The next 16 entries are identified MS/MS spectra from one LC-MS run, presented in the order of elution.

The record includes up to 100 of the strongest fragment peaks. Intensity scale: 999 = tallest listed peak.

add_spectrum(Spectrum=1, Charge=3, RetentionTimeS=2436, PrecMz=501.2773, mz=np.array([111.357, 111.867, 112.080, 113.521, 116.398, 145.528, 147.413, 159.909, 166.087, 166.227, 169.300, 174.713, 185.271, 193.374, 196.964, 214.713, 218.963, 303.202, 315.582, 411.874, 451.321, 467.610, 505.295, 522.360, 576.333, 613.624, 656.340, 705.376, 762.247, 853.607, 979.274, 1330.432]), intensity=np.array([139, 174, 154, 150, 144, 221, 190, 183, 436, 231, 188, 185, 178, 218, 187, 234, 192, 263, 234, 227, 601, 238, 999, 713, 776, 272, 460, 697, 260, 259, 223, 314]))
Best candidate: (+304.21)-AEAEQM(+15.99)AK(+304.21) (prob. 0.99)
Precursor mass error: -0.2 ppm
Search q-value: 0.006
Order taken from the database: A1-E2, Q5-M6
Peak assignments:
* 505.295 = b2
* 576.333 = b3
* 522.360 = y2
* 705.376 = b4
* 451.321 = y1

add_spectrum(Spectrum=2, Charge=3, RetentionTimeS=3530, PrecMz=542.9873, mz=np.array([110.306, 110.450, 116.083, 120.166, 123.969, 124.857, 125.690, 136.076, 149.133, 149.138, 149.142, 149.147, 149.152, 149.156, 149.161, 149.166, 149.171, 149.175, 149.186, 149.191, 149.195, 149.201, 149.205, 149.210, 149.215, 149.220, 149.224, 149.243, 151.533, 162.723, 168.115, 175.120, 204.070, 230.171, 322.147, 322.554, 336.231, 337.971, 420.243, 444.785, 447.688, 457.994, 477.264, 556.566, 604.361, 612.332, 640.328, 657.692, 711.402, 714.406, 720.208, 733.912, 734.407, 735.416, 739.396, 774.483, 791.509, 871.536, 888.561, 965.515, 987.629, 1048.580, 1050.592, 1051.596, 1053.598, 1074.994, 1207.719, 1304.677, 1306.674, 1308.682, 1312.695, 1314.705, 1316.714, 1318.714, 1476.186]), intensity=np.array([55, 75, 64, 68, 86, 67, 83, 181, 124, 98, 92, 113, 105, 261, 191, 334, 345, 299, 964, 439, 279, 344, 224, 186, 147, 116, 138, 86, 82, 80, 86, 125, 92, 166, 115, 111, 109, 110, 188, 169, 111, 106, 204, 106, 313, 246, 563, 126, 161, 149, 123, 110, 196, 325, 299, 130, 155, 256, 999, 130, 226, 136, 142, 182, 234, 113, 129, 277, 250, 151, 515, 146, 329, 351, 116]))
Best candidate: (+304.21)-DGYVPPK(+304.21)SR (prob. 0.99)
Precursor mass error: +0.9 ppm
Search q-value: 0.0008
Order taken from the database: P6-S8
Peak assignments:
* 888.561 = y5
* 640.328 = b3
* 604.361 = y8²⁺
* 739.396 = b4
* 871.536 = y5-NH3
* 612.332 = a3
* 987.629 = y6
* 477.264 = b2
* 420.243 = b1
* 136.076 = immonium Y
* 444.785 = y5²⁺
* 711.402 = a4
* 791.509 = y4
* 774.483 = y4-NH3
* 1207.719 = y8
* 175.120 = y1

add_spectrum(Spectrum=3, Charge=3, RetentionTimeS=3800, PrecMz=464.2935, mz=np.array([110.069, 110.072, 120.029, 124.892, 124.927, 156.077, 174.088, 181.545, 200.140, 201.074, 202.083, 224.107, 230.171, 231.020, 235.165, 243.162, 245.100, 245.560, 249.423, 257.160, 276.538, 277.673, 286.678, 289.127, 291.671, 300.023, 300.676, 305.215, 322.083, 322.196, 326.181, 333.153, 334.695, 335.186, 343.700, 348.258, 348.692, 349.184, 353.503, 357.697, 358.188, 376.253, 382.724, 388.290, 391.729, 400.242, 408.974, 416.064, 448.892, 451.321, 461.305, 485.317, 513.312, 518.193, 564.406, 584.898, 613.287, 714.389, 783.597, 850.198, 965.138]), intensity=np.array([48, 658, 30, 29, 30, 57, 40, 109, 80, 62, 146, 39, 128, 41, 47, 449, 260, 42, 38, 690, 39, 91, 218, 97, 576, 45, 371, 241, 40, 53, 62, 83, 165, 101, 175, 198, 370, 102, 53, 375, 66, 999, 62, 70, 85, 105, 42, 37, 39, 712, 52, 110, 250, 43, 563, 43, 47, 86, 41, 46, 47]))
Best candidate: (+304.21)-AHSNILK(+304.21) (prob. 0.98)
Precursor mass error: -0.2 ppm
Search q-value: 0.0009
Order taken from the database: none
Peak assignments:
* 376.253 = b1
* 451.321 = y1
* 257.160 = b2²⁺
* 110.072 = immonium H
* 291.671 = b3-H2O²⁺
* 564.406 = y2
* 357.697 = b4²⁺
* 300.676 = b3²⁺
* 348.692 = b4-H2O²⁺
* 513.312 = b2
* 305.215 = whole tag
* 348.258 = a1
* 202.083 = internal SN
* 485.317 = a2
* 349.184 = b4-NH3²⁺
* 714.389 = b4
* 174.088 = internal SN-CO

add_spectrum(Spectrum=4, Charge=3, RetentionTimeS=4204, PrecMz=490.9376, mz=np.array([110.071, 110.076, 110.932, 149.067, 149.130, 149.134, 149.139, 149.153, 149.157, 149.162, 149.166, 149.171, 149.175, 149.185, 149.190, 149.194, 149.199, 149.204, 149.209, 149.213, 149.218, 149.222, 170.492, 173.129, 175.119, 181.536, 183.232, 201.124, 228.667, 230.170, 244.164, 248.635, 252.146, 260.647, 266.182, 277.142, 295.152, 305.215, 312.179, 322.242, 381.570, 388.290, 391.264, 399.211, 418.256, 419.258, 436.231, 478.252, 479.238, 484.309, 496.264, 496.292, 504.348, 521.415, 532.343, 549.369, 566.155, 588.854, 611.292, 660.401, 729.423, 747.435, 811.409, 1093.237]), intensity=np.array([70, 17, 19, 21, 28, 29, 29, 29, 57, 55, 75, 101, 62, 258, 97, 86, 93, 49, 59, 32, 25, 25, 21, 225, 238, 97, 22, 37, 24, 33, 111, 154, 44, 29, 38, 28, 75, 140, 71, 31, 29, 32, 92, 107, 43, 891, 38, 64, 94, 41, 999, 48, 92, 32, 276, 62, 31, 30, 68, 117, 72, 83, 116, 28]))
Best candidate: (+304.21)-NLQSLDPSHR (prob. 0.99)
Precursor mass error: -0.1 ppm
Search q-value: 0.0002
Order taken from the database: none
Peak assignments:
* 496.264 = y4
* 419.258 = b1
* 532.343 = b2
* 175.119 = y1
* 173.129 = internal SL-CO
* 248.635 = y4²⁺
* 305.215 = whole tag
* 660.401 = b3
* 811.409 = y7
* 399.211 = y3
* 479.238 = y4-NH3
* 391.264 = a1
* 504.348 = a2
* 747.435 = b4
* 295.152 = y2-NH3
* 729.423 = b4-H2O
* 312.179 = y2
* 110.071 = immonium H
* 611.292 = y5
* 478.252 = y4-H2O
* 201.124 = internal SL

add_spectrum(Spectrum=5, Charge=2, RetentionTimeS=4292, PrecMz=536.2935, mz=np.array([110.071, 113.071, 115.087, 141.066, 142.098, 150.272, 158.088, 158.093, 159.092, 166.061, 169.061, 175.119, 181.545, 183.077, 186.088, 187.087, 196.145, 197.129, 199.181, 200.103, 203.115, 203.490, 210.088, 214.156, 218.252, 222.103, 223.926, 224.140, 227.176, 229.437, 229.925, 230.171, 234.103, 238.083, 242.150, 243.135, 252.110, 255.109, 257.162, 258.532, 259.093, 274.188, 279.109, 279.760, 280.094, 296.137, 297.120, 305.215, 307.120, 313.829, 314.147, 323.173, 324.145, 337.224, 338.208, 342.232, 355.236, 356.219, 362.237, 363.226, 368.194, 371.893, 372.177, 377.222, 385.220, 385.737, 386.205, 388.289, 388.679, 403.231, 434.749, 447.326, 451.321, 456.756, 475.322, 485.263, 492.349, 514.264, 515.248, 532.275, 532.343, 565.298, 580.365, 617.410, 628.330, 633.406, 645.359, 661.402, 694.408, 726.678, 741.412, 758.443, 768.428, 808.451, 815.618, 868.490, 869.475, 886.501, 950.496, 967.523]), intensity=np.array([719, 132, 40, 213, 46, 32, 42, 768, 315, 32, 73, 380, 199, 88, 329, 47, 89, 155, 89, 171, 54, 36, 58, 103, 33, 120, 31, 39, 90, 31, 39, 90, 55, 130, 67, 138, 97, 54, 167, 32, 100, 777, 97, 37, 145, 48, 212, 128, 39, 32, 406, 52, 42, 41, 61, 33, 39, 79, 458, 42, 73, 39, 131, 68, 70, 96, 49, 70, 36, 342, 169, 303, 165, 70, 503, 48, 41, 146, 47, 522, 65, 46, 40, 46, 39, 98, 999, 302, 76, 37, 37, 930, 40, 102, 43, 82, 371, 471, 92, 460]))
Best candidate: (+42.01)-DRLIEVER (prob. 0.99)
Precursor mass error: +0.4 ppm
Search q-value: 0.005
Order taken from the database: D1-R2
Peak assignments:
* 645.359 = y5
* 758.443 = y6
* 158.093 = y1-NH3
* 532.275 = y4
* 314.147 = b2
* 175.119 = y1
* 403.231 = y3
* 297.120 = b2-NH3
* 514.264 = y4-H2O
* 356.219 = internal LIE
* 385.220 = y3-H2O
* 338.208 = internal LIE-H2O
* 386.205 = y3-NH3
* 296.137 = b2-H2O
* 515.248 = y4-NH3
* 768.428 = b6
* 628.330 = y5-NH3
* 741.412 = y6-NH3

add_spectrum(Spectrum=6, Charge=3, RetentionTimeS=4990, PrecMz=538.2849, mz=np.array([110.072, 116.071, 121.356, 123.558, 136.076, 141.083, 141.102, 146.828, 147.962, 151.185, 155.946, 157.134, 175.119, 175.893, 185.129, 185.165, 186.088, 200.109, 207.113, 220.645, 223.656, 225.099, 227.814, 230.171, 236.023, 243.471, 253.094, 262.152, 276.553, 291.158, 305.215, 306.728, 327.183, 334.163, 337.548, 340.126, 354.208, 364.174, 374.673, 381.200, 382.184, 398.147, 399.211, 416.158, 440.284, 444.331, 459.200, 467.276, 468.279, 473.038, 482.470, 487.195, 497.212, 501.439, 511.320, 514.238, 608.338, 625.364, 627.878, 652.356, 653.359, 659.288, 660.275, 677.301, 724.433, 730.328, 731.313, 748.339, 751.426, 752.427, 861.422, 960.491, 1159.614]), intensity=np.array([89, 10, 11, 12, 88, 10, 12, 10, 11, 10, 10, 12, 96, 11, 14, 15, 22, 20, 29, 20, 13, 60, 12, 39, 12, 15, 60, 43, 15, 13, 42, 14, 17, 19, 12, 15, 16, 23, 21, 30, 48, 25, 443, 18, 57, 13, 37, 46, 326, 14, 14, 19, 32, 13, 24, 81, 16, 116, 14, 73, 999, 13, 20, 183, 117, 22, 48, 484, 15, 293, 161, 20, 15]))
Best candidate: (+304.21)-YANVIAYDHSR (prob. 0.99)
Precursor mass error: -0.1 ppm
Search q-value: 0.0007
Order taken from the database: A2-N3
Peak assignments:
* 653.359 = b3
* 748.339 = y6
* 399.211 = y3
* 468.279 = b1
* 752.427 = b4
* 677.301 = y5
* 861.422 = y7
* 724.433 = a4
* 625.364 = a3
* 175.119 = y1
* 110.072 = immonium H
* 136.076 = immonium Y
* 514.238 = y4
* 253.094 = internal DH
* 225.099 = internal HS
* 440.284 = a1
* 382.184 = y3-NH3
* 731.313 = y6-NH3
* 262.152 = y2
* 305.215 = whole tag
* 497.212 = y4-NH3
* 381.200 = y3-H2O
* 511.320 = a2
* 730.328 = y6-H2O
* 186.088 = internal AN
* 374.673 = y6²⁺
* 660.275 = y5-NH3
* 960.491 = y8
* 200.109 = y3²⁺
* 487.195 = internal AYDH
* 416.158 = internal YDH
* 340.126 = internal DHS
* 185.129 = internal IA
* 659.288 = y5-H2O
* 157.134 = internal IA-CO

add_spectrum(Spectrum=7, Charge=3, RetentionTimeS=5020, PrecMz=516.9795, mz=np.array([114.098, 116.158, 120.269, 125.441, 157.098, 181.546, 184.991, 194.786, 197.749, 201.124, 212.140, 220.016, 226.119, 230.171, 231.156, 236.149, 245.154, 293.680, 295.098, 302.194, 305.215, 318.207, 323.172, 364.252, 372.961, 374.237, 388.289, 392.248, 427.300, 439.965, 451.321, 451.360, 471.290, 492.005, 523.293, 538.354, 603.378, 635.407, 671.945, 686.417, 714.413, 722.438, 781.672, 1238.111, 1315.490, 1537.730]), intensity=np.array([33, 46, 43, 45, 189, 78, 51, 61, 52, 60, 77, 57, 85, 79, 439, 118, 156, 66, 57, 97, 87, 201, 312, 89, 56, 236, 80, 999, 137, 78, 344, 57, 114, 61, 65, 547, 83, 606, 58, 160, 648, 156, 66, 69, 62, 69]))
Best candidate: (+304.21)-SPPQISPSK(+304.21) (prob. 0.99)
Precursor mass error: -0.1 ppm
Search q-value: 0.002
Order taken from the database: P2-Q4
Peak assignments:
* 392.248 = b1
* 714.413 = b4
* 635.407 = y3
* 538.354 = y2
* 451.321 = y1
* 323.172 = internal PPQ
* 318.207 = y3²⁺
* 686.417 = a4
* 722.438 = y4
* 471.290 = b2-H2O
* 364.252 = a1
* 305.215 = whole tag
* 226.119 = internal PQ
* 201.124 = internal IS

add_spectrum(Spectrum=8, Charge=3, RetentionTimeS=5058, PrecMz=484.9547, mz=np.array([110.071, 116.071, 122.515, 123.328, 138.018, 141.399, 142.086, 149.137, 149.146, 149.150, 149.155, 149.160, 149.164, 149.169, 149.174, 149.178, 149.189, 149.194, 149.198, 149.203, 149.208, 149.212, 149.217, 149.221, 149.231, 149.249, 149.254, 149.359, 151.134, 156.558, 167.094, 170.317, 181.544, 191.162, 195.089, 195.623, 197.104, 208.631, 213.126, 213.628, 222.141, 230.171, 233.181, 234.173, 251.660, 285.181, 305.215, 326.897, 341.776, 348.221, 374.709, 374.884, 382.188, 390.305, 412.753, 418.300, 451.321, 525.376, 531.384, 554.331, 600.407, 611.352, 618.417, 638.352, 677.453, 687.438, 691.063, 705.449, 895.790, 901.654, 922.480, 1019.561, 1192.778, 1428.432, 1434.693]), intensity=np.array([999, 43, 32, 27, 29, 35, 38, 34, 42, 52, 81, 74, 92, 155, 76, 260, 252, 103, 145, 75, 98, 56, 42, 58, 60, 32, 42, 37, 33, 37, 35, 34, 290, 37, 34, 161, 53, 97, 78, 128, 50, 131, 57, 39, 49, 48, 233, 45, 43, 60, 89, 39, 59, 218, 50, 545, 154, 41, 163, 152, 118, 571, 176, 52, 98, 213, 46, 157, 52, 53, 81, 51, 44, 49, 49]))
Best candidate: (+304.21)-IISSHGCK(+304.21) (prob. 0.99)
Precursor mass error: +0.5 ppm
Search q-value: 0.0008
Order taken from the database: none
Peak assignments:
* 110.071 = immonium H
* 611.352 = y3
* 418.300 = b1
* 305.215 = whole tag
* 390.305 = a1
* 687.438 = b4-H2O
* 618.417 = b3
* 531.384 = b2
* 705.449 = b4
* 451.321 = y1
* 554.331 = y2
* 600.407 = b3-H2O
* 677.453 = a4
* 374.709 = y4²⁺
* 922.480 = y6
* 412.753 = b5-H2O²⁺
* 167.094 = internal HG-CO
* 195.089 = internal HG

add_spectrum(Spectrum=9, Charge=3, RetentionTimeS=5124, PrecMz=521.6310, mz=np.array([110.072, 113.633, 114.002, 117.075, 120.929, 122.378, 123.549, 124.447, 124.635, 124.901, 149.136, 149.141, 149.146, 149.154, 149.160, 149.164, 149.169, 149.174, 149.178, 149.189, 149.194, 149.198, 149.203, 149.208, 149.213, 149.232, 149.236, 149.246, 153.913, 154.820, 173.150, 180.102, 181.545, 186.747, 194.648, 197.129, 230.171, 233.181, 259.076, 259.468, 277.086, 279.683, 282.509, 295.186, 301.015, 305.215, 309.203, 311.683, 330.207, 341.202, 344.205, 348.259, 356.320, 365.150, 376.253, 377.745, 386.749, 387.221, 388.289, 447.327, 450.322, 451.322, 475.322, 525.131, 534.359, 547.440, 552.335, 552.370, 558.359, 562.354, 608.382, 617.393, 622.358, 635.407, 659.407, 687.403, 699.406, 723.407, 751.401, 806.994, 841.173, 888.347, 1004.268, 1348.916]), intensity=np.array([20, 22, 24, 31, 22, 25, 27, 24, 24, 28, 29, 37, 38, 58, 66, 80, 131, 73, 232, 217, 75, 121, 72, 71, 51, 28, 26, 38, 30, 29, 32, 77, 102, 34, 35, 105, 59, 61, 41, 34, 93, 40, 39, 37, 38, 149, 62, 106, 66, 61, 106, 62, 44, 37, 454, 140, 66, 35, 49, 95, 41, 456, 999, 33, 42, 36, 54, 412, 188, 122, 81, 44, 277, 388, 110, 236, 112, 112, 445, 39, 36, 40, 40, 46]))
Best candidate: (+304.21)-AVM(+15.99)EIM(+15.99)TK(+304.21) (prob. 0.99)
Precursor mass error: +0.4 ppm
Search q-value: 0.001
Order taken from the database: none
Peak assignments:
* 475.322 = b2
* 451.322 = y1
* 376.253 = b1
* 751.401 = b4
* 552.370 = y2
* 635.407 = y3-CH4SO
* 622.358 = b3
* 687.403 = b4-CH4SO
* 558.359 = b3-CH4SO
* 305.215 = whole tag
* 723.407 = a4
* 699.406 = y3
* 447.327 = a2
* 277.086 = internal M(+15.99)E
* 348.259 = a1
* 341.202 = y3-H2O²⁺
* 534.359 = y2-H2O
* 259.076 = internal M(+15.99)E-H2O

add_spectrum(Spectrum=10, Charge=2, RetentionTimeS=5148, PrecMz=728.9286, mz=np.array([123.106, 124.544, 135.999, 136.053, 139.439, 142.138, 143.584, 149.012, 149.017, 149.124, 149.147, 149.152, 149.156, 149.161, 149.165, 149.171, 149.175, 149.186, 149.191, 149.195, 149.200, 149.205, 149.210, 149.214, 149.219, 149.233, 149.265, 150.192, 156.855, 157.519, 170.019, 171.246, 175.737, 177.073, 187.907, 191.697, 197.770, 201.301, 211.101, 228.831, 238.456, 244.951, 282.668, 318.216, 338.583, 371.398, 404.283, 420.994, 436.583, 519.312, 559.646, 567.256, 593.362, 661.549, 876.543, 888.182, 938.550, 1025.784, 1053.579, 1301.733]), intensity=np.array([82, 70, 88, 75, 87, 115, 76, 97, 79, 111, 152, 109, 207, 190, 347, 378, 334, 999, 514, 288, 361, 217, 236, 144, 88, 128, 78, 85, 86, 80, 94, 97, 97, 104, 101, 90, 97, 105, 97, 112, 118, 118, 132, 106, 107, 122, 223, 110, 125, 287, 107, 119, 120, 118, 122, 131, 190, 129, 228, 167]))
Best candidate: (+304.21)-VDDALTSK(+304.21) (prob. 0.85)
Precursor mass error: -0.2 ppm
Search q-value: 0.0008
Order taken from the database: D3-K8
Peak assignments:
* 519.312 = b2
* 1053.579 = y7
* 404.283 = b1
* 938.550 = y6

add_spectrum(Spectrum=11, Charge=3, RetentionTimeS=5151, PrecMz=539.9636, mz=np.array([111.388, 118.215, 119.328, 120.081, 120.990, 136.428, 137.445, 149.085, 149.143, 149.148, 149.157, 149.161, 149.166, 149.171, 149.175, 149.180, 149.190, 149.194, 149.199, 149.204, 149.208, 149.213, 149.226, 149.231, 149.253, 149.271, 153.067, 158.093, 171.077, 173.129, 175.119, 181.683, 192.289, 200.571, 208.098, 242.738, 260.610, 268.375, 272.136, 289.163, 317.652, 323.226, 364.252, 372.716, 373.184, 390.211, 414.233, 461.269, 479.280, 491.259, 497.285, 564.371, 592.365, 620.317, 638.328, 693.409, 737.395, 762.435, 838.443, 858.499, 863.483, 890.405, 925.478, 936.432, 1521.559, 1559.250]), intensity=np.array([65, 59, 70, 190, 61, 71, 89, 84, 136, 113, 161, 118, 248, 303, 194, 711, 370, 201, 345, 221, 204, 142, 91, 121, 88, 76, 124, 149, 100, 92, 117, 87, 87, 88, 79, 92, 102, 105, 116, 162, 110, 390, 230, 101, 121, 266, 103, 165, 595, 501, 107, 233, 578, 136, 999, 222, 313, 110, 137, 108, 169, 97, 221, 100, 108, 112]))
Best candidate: (+304.21)-SSLTSTVFTTGGR (prob. 0.99)
Precursor mass error: -0.3 ppm
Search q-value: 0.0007
Order taken from the database: S1-S2
Peak assignments:
* 638.328 = y6
* 479.280 = b2
* 592.365 = b3
* 491.259 = y5
* 737.395 = y7
* 390.211 = y4
* 564.371 = a3
* 364.252 = a1
* 693.409 = b4
* 925.478 = y9
* 120.081 = immonium F
* 863.483 = b6-H2O
* 461.269 = b2-H2O
* 289.163 = y3
* 158.093 = y1-NH3
* 838.443 = y8
* 620.317 = y6-H2O
* 373.184 = y4-NH3
* 175.119 = y1
* 272.136 = y3-NH3
* 762.435 = b5-H2O

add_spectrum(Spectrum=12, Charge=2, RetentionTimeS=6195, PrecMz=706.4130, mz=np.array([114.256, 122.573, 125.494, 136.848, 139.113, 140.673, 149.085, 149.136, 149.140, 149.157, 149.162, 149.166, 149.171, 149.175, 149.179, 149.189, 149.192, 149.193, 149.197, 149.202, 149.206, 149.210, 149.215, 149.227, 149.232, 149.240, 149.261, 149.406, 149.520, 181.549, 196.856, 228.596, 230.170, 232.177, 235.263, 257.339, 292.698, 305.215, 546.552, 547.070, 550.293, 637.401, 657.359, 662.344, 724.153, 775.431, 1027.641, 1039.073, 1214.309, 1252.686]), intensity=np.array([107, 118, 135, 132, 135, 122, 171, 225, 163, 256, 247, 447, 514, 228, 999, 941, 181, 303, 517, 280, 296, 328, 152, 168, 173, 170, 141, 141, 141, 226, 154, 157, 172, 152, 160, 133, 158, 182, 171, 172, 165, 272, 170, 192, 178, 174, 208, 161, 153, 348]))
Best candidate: (+304.21)-GENGIWK(+304.21) (prob. 0.85)
Precursor mass error: -0.1 ppm
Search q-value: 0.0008
Order taken from the database: G1-G4, W6-K7
Peak assignments:
* 637.401 = y2
* 662.344 = b4
* 305.215 = whole tag
* 775.431 = b5

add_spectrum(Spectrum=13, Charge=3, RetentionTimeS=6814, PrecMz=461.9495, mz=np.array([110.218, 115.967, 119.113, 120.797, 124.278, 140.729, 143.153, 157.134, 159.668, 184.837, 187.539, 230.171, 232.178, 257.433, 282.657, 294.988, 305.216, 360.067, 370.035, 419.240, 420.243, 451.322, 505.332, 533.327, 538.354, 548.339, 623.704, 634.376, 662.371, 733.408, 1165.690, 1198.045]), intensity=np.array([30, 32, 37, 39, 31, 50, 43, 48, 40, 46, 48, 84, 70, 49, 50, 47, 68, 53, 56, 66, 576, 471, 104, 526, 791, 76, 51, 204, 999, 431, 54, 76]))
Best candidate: (+304.21)-DLEALSK(+304.21) (prob. 0.98)
Precursor mass error: +0.0 ppm
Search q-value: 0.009
Order taken from the database: none
Peak assignments:
* 662.371 = b3
* 538.354 = y2
* 420.243 = b1
* 533.327 = b2
* 451.322 = y1
* 733.408 = b4
* 634.376 = a3
* 505.332 = a2
* 305.216 = whole tag

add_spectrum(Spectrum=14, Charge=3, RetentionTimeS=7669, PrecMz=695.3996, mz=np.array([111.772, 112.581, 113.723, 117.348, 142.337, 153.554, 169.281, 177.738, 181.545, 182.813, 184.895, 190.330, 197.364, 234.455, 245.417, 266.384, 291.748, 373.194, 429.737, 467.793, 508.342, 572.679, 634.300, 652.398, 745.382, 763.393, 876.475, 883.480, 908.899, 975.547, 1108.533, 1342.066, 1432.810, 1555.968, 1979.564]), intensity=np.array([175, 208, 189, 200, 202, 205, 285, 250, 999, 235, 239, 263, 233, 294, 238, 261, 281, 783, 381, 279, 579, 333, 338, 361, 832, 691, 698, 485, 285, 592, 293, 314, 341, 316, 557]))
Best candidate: (+304.21)-QDQSIVLLGSSGSGK(+304.21) (prob. 0.90)
Precursor mass error: -0.0 ppm
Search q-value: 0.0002
Order taken from the database: Q1-S4, G9-S11, G12-S13, G14-K15
Peak assignments:
* 745.382 = b4-H2O
* 876.475 = b5
* 763.393 = b4
* 975.547 = b6
* 508.342 = y2
* 883.480 = y7
* 652.398 = y4
* 1432.810 = b11

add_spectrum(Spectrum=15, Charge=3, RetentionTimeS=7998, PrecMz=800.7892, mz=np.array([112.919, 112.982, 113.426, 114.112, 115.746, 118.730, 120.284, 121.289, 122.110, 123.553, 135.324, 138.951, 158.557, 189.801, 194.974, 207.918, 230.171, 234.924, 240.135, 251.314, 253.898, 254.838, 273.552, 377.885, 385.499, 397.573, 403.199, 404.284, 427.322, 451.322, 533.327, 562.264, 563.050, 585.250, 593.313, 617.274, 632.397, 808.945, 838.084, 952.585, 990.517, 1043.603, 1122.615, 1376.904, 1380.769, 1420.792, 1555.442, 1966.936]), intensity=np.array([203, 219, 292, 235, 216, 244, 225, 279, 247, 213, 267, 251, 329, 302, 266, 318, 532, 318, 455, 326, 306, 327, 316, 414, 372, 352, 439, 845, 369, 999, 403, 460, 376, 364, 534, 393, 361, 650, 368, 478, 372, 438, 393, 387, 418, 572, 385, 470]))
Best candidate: (+304.21)-VEVNDRQGFVPAAYVK(+304.21) (prob. 0.90)
Precursor mass error: -0.0 ppm
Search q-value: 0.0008
Order taken from the database: N4-V10, P11-A12, A13-V15
Peak assignments:
* 451.322 = y1
* 404.284 = b1
* 808.945 = b12²⁺
* 593.313 = b8-NH3²⁺
* 952.585 = y6
* 240.135 = internal PAA
* 403.199 = internal PAAY
* 533.327 = b2
* 632.397 = b3

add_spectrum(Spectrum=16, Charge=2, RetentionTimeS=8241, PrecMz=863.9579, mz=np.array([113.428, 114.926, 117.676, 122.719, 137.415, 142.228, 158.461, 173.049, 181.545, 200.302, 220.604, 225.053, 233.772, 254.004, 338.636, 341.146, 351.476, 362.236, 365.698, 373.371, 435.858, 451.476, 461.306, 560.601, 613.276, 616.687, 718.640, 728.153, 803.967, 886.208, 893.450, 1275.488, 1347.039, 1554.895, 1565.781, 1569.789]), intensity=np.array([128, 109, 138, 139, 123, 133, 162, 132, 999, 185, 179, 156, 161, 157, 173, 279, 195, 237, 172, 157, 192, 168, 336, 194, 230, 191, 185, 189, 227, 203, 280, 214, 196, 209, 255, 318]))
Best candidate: (+304.21)-GVFPENFTERVQ (prob. 0.90)
Precursor mass error: +0.1 ppm
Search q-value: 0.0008
Order taken from the database: F3-E5, N6-Q12
Peak assignments:
* 461.306 = b2
* 893.450 = y7
* 362.236 = b1

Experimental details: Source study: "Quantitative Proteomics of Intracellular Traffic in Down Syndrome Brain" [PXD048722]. The sample material stems from Mus musculus. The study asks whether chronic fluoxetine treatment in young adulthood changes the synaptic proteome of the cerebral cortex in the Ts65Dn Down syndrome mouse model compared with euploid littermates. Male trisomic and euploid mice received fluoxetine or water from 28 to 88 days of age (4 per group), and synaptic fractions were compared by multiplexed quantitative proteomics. Cortex synaptic (Triton-insoluble) fraction; urea/thiourea extraction, barocycler trypsin digestion, TMTpro 16plex labelling, high-pH reversed-phase fractionation with concatenation; nanoLC C18 on Orbitrap Eclipse with FAIMS (CV -45/-60/-75), HCD MS2. Sample details: strain: Ts65Dn x B6C3F1 offspring; material: cerebral cortex synaptic fraction; extract: Triton-insoluble synaptic fraction. The peptides come from proteins digested with trypsin.